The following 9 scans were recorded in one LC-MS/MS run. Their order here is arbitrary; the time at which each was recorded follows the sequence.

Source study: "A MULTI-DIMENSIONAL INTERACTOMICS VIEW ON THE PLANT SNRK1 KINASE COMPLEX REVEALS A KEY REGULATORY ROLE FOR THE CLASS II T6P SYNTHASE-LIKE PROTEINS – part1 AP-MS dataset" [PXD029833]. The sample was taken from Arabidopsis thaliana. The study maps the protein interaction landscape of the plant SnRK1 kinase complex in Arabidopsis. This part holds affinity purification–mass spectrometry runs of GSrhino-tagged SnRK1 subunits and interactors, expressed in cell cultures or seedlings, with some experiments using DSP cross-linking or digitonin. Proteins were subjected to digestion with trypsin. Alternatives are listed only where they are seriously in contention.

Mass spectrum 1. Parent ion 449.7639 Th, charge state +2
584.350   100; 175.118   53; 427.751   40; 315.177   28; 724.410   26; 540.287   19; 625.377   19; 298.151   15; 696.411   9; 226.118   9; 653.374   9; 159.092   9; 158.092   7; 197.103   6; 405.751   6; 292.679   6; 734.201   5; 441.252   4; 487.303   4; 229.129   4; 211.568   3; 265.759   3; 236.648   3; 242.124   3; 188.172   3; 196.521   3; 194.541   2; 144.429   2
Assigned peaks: 175.118 -> y1, 487.303 -> y4, 584.350 -> y5, 292.679 -> y5²⁺, 315.177 -> b3, 540.287 -> b5, 653.374 -> b6, 724.410 -> b7, 158.092 -> y1-NH3, 229.129 -> y2-NH3, 298.151 -> b3-NH3, 625.377 -> a6, 696.411 -> a7, 441.252 -> prec-NH3²⁺, 226.118 -> PQ internal
Suggested sequence: TGRPQIAR (firm, 99%)
RT: 27.7 min

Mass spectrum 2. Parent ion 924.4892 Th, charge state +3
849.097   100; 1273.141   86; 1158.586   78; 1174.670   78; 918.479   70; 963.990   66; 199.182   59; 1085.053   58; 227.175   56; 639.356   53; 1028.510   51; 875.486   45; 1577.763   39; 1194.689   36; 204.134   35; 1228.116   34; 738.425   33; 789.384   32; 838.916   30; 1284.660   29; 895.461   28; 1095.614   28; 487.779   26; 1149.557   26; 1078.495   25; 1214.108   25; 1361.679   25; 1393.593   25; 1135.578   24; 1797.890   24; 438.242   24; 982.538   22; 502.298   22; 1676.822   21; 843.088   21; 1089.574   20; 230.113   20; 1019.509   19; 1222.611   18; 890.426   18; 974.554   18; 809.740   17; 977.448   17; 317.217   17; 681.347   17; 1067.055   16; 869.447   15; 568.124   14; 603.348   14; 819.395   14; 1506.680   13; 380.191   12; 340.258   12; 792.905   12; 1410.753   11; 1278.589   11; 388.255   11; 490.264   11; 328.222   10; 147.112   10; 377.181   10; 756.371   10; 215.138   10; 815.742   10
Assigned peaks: 147.112 -> y1, 204.134 -> y2, 317.217 -> y3, 388.255 -> y4, 502.298 -> y5, 639.356 -> y6, 738.425 -> y7, 875.486 -> y8, 438.242 -> y8²⁺, 974.554 -> y9, 487.779 -> y9²⁺, 1089.574 -> y10, 1361.679 -> y13, 681.347 -> y13²⁺, 1577.763 -> y15, 789.384 -> y15²⁺, 1676.822 -> y16, 838.916 -> y16²⁺, 895.461 -> y17²⁺, 963.990 -> y18²⁺, 1028.510 -> y19²⁺, 1085.053 -> y20²⁺, 1158.586 -> y21²⁺, 1222.611 -> y22²⁺, 1273.141 -> y23²⁺, 849.097 -> y23³⁺, 227.175 -> b2, 328.222 -> b3, 603.348 -> b5, 982.538 -> b8, 1095.614 -> b9, 1194.689 -> b10, 1410.753 -> b12, 1797.890 -> b16, 1067.055 -> b19²⁺, 1135.578 -> b20²⁺, 1228.116 -> b22²⁺, 1284.660 -> b23²⁺, 1019.509 -> y19-H2O²⁺, 1214.108 -> y22-NH3²⁺, 199.182 -> a2, 918.479 -> prec-H2O³⁺, 215.138 -> LT internal, 230.113 -> TQ internal, 377.181 -> TQF internal, 380.191 -> LEH internal, 490.264 -> LTQF internal
Suggested sequence: LLTQFLEHLVSEGSQDVHVHNALGK (firm, 99%)
RT: 44.3 min

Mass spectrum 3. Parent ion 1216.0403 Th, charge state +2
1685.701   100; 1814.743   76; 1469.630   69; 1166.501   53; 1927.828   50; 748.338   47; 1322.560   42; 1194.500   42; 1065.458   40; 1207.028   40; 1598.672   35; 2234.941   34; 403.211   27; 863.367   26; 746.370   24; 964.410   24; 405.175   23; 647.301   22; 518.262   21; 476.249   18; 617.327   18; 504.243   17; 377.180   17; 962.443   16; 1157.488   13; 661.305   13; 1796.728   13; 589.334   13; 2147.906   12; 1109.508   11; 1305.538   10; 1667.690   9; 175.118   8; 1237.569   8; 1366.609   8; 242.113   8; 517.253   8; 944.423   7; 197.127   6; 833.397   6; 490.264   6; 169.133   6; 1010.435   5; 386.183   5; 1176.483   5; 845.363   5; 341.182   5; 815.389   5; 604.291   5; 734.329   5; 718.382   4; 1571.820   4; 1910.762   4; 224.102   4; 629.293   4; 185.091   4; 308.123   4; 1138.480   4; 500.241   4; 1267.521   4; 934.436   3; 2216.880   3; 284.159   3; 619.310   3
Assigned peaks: 175.118 -> y1, 403.211 -> y3, 517.253 -> y4, 604.291 -> y5, 661.305 -> y6, 748.338 -> y7, 863.367 -> y8, 964.410 -> y9, 1065.458 -> y10, 1194.500 -> y11, 1322.560 -> y12, 1469.630 -> y13, 1598.672 -> y14, 1685.701 -> y15, 1814.743 -> y16, 1927.828 -> y17, 2147.906 -> y19, 2234.941 -> y20, 1166.501 -> y21²⁺, 197.127 -> b2, 284.159 -> b3, 341.182 -> b4, 504.243 -> b5, 617.327 -> b6, 746.370 -> b7, 833.397 -> b8, 962.443 -> b9, 1109.508 -> b10, 1237.569 -> b11, 1366.609 -> b12, 386.183 -> y3-NH3, 1176.483 -> y11-H2O, 1305.538 -> y12-NH3, 1667.690 -> y15-H2O, 1796.728 -> y16-H2O, 1157.488 -> y21-H2O²⁺, 815.389 -> b8-H2O, 169.133 -> a2, 476.249 -> a5, 589.334 -> a6, 1207.028 -> prec-H2O²⁺, 185.091 -> PS internal, 224.102 -> PSG-H2O internal, 242.113 -> PSG internal, 308.123 -> SGY internal, 405.175 -> EFQ internal, 518.262 -> PSGYL internal, 647.301 -> PSGYLE internal
Suggested sequence: VPSGYLESEFQETTDSGSNPMR (firm, 99%)
RT: 41.7 min

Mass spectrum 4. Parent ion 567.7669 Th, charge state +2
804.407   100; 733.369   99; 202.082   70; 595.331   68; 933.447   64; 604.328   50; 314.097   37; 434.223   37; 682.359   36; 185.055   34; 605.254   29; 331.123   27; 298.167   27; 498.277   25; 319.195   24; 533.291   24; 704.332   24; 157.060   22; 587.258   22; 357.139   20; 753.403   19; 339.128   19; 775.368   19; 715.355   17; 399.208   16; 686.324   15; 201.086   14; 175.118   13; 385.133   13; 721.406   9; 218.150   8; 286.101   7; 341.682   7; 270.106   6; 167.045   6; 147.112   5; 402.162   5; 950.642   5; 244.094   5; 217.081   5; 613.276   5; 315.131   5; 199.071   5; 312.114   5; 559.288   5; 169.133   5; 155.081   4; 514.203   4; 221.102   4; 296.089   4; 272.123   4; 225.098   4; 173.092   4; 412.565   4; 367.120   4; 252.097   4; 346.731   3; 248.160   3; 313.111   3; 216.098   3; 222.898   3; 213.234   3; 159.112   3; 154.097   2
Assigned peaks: 147.112 -> y1, 218.150 -> y2, 319.195 -> y3, 434.223 -> y4, 533.291 -> y5, 604.328 -> y6, 733.369 -> y7, 804.407 -> y8, 933.447 -> y9, 202.082 -> b2, 331.123 -> b3, 402.162 -> b4, 715.355 -> y7-H2O, 185.055 -> b2-NH3, 313.111 -> b3-H2O, 314.097 -> b3-NH3, 385.133 -> b4-NH3, 155.081 -> TA-H2O internal, 173.092 -> TA internal, 199.071 -> DT-H2O internal, 201.086 -> EA internal, 217.081 -> DT internal, 272.123 -> AEA internal
Suggested sequence: SNEAEAVDTAK (firm, 99%)
RT: 28.7 min

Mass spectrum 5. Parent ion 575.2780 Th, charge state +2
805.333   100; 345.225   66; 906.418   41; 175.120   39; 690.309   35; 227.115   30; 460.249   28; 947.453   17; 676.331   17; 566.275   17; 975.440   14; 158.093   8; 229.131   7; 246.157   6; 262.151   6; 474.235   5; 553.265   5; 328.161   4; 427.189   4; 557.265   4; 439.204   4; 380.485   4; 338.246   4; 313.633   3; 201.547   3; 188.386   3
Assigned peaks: 175.120 -> y1, 246.157 -> y2, 345.225 -> y3, 460.249 -> y4, 676.331 -> y6, 906.418 -> y8, 474.235 -> b4, 690.309 -> b6, 805.333 -> b7, 975.440 -> b9, 158.093 -> y1-NH3, 229.131 -> y2-NH3, 227.115 -> b2-NH3, 328.161 -> b3-NH3, 557.265 -> b5-H2O, 566.275 -> prec-H2O²⁺
Suggested sequence: SRTETDDVAR (firm, 99%)
RT: 26.5 min

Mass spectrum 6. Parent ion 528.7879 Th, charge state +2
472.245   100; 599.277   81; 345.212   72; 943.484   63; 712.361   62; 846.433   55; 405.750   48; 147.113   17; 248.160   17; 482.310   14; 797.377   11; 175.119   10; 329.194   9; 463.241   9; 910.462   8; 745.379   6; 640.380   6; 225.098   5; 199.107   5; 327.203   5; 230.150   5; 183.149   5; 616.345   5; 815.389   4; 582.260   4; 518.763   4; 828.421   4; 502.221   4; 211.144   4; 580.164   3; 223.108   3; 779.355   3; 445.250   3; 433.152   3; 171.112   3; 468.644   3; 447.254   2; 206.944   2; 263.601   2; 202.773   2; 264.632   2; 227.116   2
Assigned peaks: 147.113 -> y1, 248.160 -> y2, 345.212 -> y3, 616.345 -> y5, 745.379 -> y6, 846.433 -> y7, 943.484 -> y8, 472.245 -> y8²⁺, 211.144 -> b2, 712.361 -> b6, 910.462 -> b8, 230.150 -> y2-H2O, 327.203 -> y3-H2O, 828.421 -> y7-H2O, 463.241 -> y8-H2O²⁺, 183.149 -> a2, 171.112 -> PT-CO internal, 199.107 -> PT internal, 599.277 -> PTERD internal
Suggested sequence: IPTERDPTK (firm, 99%)
RT: 28.2 min

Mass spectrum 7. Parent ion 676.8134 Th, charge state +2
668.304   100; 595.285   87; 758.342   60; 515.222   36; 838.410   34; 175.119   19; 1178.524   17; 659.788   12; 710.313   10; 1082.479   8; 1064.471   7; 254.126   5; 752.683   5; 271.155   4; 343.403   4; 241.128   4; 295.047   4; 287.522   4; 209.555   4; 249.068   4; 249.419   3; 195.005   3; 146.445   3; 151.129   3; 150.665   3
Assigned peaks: 175.119 -> y1, 595.285 -> y5, 710.313 -> y6, 838.410 -> y7, 1082.479 -> y9, 271.155 -> b2, 515.222 -> b4, 758.342 -> b6, 1064.471 -> y9-H2O, 254.126 -> b2-NH3, 668.304 -> prec-NH3²⁺
Suggested sequence: NREDKDAGYER (firm, 99%)
RT: 26.0 min

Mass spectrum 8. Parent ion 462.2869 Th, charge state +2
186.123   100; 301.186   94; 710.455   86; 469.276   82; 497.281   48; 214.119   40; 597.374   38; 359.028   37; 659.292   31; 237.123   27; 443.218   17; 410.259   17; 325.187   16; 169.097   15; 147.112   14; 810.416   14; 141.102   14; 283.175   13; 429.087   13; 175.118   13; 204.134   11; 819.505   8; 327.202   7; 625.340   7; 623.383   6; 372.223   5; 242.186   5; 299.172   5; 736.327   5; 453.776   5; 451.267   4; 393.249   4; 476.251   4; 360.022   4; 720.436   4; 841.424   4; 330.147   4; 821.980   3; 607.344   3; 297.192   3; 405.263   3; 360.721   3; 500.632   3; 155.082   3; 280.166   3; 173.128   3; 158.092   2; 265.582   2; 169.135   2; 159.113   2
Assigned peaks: 147.112 -> y1, 204.134 -> y2, 301.186 -> y3, 372.223 -> y4, 469.276 -> y5, 597.374 -> y6, 710.455 -> y7, 405.263 -> y8²⁺, 214.119 -> b2, 327.202 -> b3, 623.383 -> b6, 720.436 -> b7, 360.721 -> b7²⁺, 283.175 -> y3-H2O, 186.123 -> a2, 453.776 -> prec-NH3²⁺, 141.102 -> PA-CO internal, 155.082 -> PG internal, 169.097 -> PA internal, 242.186 -> IK internal, 297.192 -> KPA internal
Suggested sequence: NVIKPAPGK (firm, 99%)
RT: 27.9 min

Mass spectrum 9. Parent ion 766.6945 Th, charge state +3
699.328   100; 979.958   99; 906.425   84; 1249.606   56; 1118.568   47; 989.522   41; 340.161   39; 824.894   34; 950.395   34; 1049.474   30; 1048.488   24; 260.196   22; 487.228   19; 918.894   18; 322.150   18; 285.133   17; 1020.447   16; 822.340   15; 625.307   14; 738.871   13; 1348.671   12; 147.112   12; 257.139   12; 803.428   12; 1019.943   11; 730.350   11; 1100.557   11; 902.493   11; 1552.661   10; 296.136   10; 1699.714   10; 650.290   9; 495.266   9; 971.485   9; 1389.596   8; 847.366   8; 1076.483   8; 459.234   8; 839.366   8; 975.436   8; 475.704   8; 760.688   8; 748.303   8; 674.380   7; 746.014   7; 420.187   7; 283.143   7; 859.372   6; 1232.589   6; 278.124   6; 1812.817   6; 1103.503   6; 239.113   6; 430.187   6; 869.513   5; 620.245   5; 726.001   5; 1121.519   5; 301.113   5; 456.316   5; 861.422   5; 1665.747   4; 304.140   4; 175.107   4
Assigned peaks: 147.112 -> y1, 260.196 -> y2, 674.380 -> y5, 803.428 -> y6, 902.493 -> y7, 989.522 -> y8, 495.266 -> y8²⁺, 1118.568 -> y9, 1249.606 -> y10, 625.307 -> y10²⁺, 1348.671 -> y11, 738.871 -> y12²⁺, 824.894 -> y14²⁺, 906.425 -> y15²⁺, 979.958 -> y16²⁺, 1048.488 -> y17²⁺, 699.328 -> y17³⁺, 340.161 -> b3, 487.228 -> b4, 650.290 -> b5, 822.340 -> b7, 950.395 -> b8, 475.704 -> b8²⁺, 1049.474 -> b9, 1019.943 -> b17²⁺, 1076.483 -> b18²⁺, 1100.557 -> y9-H2O, 1232.589 -> y10-NH3, 730.350 -> y12-NH3²⁺, 322.150 -> b3-H2O, 175.107 -> a2, 459.234 -> a4, 760.688 -> prec-H2O³⁺, 239.113 -> TH internal, 257.139 -> HF-CO internal, 285.133 -> HF internal, 301.113 -> GDQ internal, 1020.447 -> b17²⁺ isotope
Suggested sequence: TTHFYGDQVMESVEREELK (firm, 99%)
RT: 41.2 min